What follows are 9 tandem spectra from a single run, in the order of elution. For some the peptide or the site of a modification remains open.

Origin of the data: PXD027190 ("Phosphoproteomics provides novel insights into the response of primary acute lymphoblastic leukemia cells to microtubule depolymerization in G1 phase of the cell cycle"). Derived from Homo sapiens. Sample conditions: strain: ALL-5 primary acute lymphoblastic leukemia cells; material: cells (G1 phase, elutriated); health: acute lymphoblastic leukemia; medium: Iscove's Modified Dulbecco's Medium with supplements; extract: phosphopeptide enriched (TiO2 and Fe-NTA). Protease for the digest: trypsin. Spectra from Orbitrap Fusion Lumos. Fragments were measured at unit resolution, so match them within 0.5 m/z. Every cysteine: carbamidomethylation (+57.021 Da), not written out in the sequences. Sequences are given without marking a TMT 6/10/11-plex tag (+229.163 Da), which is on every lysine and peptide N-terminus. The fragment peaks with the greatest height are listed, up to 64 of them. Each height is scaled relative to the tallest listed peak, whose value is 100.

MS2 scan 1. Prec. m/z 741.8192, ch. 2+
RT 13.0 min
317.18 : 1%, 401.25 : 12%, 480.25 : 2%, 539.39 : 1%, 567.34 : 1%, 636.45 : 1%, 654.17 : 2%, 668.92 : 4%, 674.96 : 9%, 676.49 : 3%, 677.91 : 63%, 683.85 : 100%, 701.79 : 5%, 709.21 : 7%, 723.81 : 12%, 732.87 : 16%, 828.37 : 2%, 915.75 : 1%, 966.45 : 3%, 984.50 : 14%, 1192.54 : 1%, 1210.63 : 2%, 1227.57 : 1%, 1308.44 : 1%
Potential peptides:
- SYSSSSSS[Phospho]PER (confidence 0.95)
From protein: Zinc finger Ran-binding domain-containing protein 2 (ZRANB2, O95218)
Peak annotations:
317.18: b1
401.25: y3
480.25: b2
567.34: b3
654.17: b4
732.87: precursor-H2O^2
828.37: b6
984.50: b8-H3PO4
1210.63: b10-H3PO4
1308.44: b10

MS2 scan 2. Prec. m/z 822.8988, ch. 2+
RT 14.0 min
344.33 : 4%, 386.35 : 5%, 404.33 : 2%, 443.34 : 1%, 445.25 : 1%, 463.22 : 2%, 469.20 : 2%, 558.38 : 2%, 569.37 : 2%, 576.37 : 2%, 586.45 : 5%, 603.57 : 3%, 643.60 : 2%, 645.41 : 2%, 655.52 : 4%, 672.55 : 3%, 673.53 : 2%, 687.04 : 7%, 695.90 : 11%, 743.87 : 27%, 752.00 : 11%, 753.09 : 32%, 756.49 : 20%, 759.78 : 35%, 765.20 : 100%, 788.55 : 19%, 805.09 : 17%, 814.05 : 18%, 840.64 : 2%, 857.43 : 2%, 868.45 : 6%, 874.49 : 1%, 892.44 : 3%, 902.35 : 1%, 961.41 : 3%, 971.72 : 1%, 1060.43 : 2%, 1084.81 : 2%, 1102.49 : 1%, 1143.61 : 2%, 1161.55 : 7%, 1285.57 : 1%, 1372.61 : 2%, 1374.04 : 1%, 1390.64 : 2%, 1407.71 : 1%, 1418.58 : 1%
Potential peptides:
- RTVSDNS[Phospho]LSNSR (confidence 0.50)
- RTVSDNSLS[Phospho]NSR (confidence 0.35)
- RTVSDNSLSNS[Phospho]R (confidence 0.15)
Localization is not certain.
From protein: Formin-binding protein 1 (FNBP1, Q96RU3)
Peak annotations, taking the likeliest candidate:
386.35: b1
463.22: y4
576.37: y5
586.45: b3
645.41: y6-H3PO4
655.52: b4-H2O
687.04: b11-H3PO4^2
788.55: b5
814.05: precursor-H2O^2
874.49: y8-H3PO4
961.41: y9-H3PO4
971.72: b7-H3PO4
1060.43: y10-H3PO4
1161.55: y11-H3PO4
1372.61: b11-H3PO4

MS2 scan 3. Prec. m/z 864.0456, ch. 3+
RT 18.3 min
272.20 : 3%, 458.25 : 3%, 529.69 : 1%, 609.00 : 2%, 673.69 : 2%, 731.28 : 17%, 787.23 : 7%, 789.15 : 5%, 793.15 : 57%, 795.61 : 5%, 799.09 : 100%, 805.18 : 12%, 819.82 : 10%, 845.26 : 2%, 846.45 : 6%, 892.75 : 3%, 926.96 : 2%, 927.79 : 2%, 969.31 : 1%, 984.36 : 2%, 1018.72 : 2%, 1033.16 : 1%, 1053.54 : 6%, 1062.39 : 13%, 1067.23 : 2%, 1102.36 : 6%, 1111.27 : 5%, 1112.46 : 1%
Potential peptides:
- IDASKNEEDEGHS[Phospho]NSS[Phospho]PR (confidence 0.70)
- IDASKNEEDEGHSNS[Phospho]S[Phospho]PR (confidence 0.20)
- IDASKNEEDEGHS[Phospho]NS[Phospho]SPR (confidence 0.10)
Localization is not certain.
From protein: Heterogeneous nuclear ribonucleoprotein D0 (HNRNPD, Q14103)
Peak annotations, taking the likeliest candidate:
272.20: y2
458.25: b2
673.69: b8^2
731.28: b9^2
789.15: y6-H2O
795.61: b10^2
846.45: y7-H3PO4
892.75: b12^2
926.96: b13-H3PO4^2
1111.27: b16-H3PO4^2

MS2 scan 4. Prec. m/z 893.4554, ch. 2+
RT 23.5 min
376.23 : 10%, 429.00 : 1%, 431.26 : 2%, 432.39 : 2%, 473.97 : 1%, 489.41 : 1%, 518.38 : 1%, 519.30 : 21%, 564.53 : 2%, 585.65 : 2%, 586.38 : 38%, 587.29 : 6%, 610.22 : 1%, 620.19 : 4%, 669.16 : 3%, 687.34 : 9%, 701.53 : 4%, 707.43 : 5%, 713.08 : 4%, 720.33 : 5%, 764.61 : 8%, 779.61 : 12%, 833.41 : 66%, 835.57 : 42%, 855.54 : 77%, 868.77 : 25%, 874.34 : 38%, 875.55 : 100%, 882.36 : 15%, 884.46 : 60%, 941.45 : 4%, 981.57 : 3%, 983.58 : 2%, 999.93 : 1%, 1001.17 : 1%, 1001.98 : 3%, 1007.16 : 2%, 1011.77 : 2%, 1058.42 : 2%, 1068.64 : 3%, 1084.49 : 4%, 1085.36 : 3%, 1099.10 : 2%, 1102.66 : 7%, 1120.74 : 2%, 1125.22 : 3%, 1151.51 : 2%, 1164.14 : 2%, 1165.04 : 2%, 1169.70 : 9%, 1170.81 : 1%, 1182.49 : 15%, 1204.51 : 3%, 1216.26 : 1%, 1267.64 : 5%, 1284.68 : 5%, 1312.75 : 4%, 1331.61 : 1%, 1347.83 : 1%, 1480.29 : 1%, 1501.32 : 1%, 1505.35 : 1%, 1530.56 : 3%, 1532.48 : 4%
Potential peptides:
- SSDTSGS[Phospho]PATPLK (confidence 0.98)
From protein: Amyloid beta A4 precursor protein-binding family B member 1-interacting protein (APBB1IP, Q7Z5R6)
Peak annotations:
376.23: y1 or a2
519.30: b3
586.38: y3
587.29: y3 M+1
620.19: b4
687.34: y4
707.43: b5
833.41: b7-H3PO4
855.54: y6
884.46: precursor-H2O^2
981.57: y8-H3PO4
1068.64: y9-H3PO4
1102.66: b10-H3PO4
1169.70: y10-H3PO4
1170.81: y10-H3PO4 M+1
1182.49: b10-H2O
1267.64: y10
1284.68: y11-H3PO4
1312.75: b12-H3PO4

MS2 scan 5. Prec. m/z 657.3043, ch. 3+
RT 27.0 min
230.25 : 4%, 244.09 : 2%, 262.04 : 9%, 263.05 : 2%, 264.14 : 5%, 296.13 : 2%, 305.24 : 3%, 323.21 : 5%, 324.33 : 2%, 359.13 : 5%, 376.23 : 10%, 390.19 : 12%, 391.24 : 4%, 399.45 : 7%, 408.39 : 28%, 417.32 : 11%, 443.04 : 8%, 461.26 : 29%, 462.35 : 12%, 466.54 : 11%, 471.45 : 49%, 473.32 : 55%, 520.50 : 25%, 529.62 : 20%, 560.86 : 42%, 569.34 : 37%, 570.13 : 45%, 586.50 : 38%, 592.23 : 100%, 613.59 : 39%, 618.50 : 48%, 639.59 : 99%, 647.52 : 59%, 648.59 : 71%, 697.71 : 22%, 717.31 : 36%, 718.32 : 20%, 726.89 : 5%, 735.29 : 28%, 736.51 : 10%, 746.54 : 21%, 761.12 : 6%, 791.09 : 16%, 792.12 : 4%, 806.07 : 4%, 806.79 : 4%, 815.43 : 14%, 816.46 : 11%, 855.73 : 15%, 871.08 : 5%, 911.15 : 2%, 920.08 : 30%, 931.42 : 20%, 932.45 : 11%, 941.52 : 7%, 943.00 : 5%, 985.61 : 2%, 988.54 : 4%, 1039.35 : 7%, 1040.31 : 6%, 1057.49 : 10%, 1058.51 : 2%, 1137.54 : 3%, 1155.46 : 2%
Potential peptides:
- GPS[Phospho]PSPVGS[Phospho]PASVAQSR (confidence 0.85)
- GPSPS[Phospho]PVGS[Phospho]PASVAQSR (confidence 0.15)
Localization is not certain.
From protein: AT-rich interactive domain-containing protein 1A (ARID1A, O14497)
Peak annotations, taking the likeliest candidate:
262.04: y2
390.19: y3
391.24: y3 M+1
408.39: y8^2
461.26: y4
462.35: y4 M+1
471.45: y10-H3PO4^2
520.50: y10^2
560.86: y11-H2O^2
569.34: b9-H2O^2 or y12-H3PO4^2
570.13: y11^2
613.59: b11-H3PO4^2
618.50: y12^2
647.52: y6
717.31: b5-H2O
735.29: b5
746.54: b13-H2O^2
791.09: b14^2
806.07: b15-H3PO4^2
815.43: y8
931.42: b7
932.45: b7 M+1
941.52: y10-H3PO4
988.54: b8
1039.35: y10
1057.49: b9-H3PO4
1058.51: b9-H3PO4 M+1
1155.46: b9

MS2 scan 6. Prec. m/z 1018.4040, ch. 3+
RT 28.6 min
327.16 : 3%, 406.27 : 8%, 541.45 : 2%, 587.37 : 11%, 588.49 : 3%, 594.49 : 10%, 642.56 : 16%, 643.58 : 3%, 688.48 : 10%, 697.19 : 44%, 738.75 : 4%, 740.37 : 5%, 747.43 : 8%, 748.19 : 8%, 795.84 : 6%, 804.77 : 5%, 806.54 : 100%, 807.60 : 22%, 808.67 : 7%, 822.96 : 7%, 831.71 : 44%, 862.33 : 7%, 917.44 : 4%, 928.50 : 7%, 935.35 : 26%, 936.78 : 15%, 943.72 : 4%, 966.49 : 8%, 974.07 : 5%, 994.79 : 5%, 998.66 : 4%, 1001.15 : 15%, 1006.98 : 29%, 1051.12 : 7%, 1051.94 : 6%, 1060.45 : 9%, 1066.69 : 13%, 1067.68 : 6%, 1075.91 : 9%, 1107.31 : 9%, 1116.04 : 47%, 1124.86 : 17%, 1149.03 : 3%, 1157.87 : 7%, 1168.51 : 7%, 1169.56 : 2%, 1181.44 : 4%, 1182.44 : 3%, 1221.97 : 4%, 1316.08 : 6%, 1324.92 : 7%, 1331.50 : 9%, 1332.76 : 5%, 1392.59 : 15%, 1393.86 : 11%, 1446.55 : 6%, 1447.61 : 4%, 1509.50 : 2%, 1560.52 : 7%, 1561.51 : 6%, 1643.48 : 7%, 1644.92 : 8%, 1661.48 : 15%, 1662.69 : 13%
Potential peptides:
- QNS[Phospho]TPESDYDNTPNDMEPDGMGSSR (confidence 0.55)
- QNST[Phospho]PESDYDNTPNDMEPDGMGSSR (confidence 0.35)
- QNSTPES[Phospho]DYDNTPNDMEPDGMGSSR (confidence 0.05)
Localization is not certain.
From protein: ARF GTPase-activating protein GIT2 (GIT2, Q14161)
Peak annotations, taking the likeliest candidate:
406.27: y4
541.45: b3-H3PO4
594.49: y6
642.56: b4-H3PO4
643.58: b4-H3PO4 M+1
697.19: y13^2
740.37: b4
747.43: y14^2
806.54: y8
807.60: y8 M+1
831.71: b12^2
917.44: y9-H2O
935.35: y9
936.78: b14^2
943.72: y17^2
966.49: b6
1001.15: y18^2
1051.12: b16-H2O^2
1066.69: y10
1067.68: y10 M+1
1075.91: b17-H3PO4^2
1124.86: b17^2
1168.51: b8
1169.56: b8 M+1
1331.50: b9
1392.59: y13
1446.55: b10
1447.61: b10 M+1
1560.52: b11
1561.51: b11 M+1
1661.48: b12

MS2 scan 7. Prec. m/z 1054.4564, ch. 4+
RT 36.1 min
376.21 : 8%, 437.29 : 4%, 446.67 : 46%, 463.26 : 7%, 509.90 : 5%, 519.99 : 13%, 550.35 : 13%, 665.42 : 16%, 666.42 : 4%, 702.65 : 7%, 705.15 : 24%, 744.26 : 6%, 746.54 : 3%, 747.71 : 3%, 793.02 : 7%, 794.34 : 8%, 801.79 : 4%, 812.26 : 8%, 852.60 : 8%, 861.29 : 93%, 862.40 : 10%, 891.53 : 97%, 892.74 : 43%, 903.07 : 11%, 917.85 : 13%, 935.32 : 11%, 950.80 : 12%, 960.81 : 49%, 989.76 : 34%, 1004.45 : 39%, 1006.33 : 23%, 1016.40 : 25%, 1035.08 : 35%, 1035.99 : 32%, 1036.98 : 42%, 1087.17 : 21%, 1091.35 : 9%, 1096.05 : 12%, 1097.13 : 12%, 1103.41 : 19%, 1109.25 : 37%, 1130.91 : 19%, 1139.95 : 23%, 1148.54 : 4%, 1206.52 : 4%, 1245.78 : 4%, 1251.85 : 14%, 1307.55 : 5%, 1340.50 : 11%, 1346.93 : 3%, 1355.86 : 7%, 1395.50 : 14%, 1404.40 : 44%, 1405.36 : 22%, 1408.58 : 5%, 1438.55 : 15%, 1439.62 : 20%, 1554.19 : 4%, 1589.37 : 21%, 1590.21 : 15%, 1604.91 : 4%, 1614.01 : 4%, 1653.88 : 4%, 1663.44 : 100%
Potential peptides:
- ISRTDS[Phospho]FSSMTSDSDTTS[Phospho]PTGQQPSDAFPEDSSK (confidence 0.15)
- ISRTDS[Phospho]FSS[Phospho]MTSDSDTTSPTGQQPSDAFPEDSSK (confidence 0.05)
- ISRTDS[Phospho]FS[Phospho]SMTSDSDTTSPTGQQPSDAFPEDSSK (confidence 0.05)
- ISRTDSFSS[Phospho]MTSDSDTTS[Phospho]PTGQQPSDAFPEDSSK (confidence 0.05)
Localization is not certain.
Peak annotations, taking the likeliest candidate:
376.21: y1
446.67: y6^2
463.26: y2
509.90: b7-H3PO4^2
519.99: y7^2
550.35: y3
665.42: y4
666.42: y4 M+1
705.15: y11^2
794.34: y5
891.53: y6
960.81: y16^2
1016.40: b17-H3PO4^2
1035.08: y17-H2O^2
1096.05: y19-H3PO4^2
1206.52: y9-H2O
1340.50: b22^2
1346.93: y23^2
1395.50: b23-H2O^2 or b23-NH3^2
1404.40: b23^2
1408.58: y11
1589.37: b27^2
1614.01: b28-H3PO4^2
1653.88: b28-H2O^2

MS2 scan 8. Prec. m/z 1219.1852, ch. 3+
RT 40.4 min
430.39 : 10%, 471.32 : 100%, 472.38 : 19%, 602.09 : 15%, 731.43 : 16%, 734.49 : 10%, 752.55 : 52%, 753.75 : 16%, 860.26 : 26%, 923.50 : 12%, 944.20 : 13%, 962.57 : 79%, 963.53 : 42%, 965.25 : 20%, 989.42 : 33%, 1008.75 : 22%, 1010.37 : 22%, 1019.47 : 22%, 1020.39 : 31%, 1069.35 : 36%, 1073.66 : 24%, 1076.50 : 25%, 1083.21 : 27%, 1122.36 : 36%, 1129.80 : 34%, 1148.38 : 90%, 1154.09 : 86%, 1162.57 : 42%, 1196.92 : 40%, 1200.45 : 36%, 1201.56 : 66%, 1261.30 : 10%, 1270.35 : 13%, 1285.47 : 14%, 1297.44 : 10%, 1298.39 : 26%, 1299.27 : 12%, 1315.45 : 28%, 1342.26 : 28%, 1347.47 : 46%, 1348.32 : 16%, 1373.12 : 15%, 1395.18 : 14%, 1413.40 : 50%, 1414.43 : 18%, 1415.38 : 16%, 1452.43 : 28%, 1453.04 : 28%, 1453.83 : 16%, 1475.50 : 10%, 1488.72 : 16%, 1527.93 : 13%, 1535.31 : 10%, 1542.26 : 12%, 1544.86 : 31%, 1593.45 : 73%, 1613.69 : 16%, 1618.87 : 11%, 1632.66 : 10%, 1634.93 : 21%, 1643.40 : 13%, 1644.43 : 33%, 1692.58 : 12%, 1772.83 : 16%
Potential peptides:
- LQPPSPLGPEGSVEES[Phospho]EAEAS[Phospho]GEEEEGDGTPR (confidence 0.65)
- LQPPSPLGPEGS[Phospho]VEESEAEAS[Phospho]GEEEEGDGTPR (confidence 0.25)
Localization is not certain.
From protein: Helicase SRCAP (SRCAP, Q6ZRS2)
Peak annotations, taking the likeliest candidate:
430.39: y4
471.32: b2
472.38: b2 M+1
602.09: y6
731.43: y7
734.49: b5-H2O
752.55: b5
753.75: b5 M+1
860.26: y8
962.57: b7
963.53: b7 M+1
989.42: y9
1008.75: b18-H3PO4^2
1019.47: b8
1122.36: b19^2
1270.35: y23^2 or y24-H3PO4^2
1298.39: y25-H3PO4^2
1315.45: y13-H3PO4
1342.26: y12
1347.47: y25^2
1395.18: y26-H2O^2
1413.40: y13
1414.43: y13 M+1
1452.43: y27^2
1488.72: b13
1527.93: b26^2
1544.86: y29^2
1593.45: y30^2 or b29-H3PO4^2
1613.69: y15 or b28^2
1692.58: b30^2 or b31-H3PO4^2

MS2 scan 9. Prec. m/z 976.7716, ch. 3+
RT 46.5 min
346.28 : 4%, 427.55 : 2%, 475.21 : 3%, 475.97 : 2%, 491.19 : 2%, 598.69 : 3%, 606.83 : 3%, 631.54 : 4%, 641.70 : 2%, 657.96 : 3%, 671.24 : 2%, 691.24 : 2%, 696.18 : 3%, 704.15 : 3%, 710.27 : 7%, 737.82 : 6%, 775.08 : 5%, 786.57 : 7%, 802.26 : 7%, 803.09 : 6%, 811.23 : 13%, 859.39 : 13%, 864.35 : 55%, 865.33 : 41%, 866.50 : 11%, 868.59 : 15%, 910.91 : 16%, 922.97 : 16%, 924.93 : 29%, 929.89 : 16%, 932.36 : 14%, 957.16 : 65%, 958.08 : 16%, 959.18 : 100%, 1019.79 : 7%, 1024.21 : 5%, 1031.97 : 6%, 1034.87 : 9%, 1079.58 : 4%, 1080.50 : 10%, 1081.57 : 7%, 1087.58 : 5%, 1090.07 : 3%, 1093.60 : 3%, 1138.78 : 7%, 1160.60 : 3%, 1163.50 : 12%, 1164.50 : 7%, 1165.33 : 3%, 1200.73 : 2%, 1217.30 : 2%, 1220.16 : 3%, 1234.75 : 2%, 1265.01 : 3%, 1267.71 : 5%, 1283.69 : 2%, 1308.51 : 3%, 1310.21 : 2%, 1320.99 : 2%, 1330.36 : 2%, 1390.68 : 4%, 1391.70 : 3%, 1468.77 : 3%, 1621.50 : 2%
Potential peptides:
- AILAS[Phospho]ES[Phospho]SIETEDLSEPEFQSTR (confidence 0.30)
- AILAS[Phospho]ESS[Phospho]IETEDLSEPEFQSTR (confidence 0.30)
- AILASES[Phospho]S[Phospho]IETEDLSEPEFQSTR (confidence 0.15)
Localization is not certain.
Peak annotations, taking the likeliest candidate:
491.19: y4
811.23: b12^2
859.39: b13-H2O^2
864.35: y7
868.59: b13^2
924.93: b14^2
959.18: b15-H2O^2
1080.50: y9
1163.50: b9-H3PO4
1164.50: b9-H3PO4 M+1
1234.75: b20-H3PO4^2
1283.69: b20^2
1308.51: y11
1390.68: b10
1391.70: b10 M+1